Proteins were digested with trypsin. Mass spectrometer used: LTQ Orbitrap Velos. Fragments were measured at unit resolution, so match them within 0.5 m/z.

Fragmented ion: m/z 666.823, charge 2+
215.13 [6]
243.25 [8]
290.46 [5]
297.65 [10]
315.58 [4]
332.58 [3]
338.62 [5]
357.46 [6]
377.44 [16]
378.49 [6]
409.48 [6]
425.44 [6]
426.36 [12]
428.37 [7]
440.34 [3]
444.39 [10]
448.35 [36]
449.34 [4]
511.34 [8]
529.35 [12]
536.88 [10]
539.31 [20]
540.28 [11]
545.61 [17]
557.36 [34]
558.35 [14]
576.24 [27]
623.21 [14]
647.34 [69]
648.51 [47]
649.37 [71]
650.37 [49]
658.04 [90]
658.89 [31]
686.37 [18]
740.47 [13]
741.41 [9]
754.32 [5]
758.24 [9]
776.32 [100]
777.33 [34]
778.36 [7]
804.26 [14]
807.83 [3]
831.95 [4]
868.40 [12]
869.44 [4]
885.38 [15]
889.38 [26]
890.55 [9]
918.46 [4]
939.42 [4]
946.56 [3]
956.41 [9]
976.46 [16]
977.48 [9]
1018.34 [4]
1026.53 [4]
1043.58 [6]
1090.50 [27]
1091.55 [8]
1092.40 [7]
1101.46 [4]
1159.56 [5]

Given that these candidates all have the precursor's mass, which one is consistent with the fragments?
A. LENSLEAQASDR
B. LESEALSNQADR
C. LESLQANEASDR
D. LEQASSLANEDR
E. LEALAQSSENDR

A, i.e. LENSLEAQASDR. The matched b and y ions number 18 for A, 5 for B, 10 for C, 7 for D and 5 for E.

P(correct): 0.99
Annotated peaks:
776.32  y7
658.04  prec-H2O++
647.34  y6
448.35  y4
777.33  y7 isotope
557.36  b5
1090.50  y10
576.24  y5
889.38  y8
539.31  b5-H2O
686.37  b6
976.46  y9
885.38  b8
558.35  b5 isotope
868.40  b8-NH3
529.35  a5
536.88  y10-H2O++
444.39  b4
890.55  y8 isotope
977.48  y9 isotope
956.41  b9
243.25  b2
1091.55  y10 isotope
1043.58  b10
215.13  a2
869.44  b8-NH3 isotope
939.42  b9-NH3
1026.53  b10-NH3
449.34  y4 isotope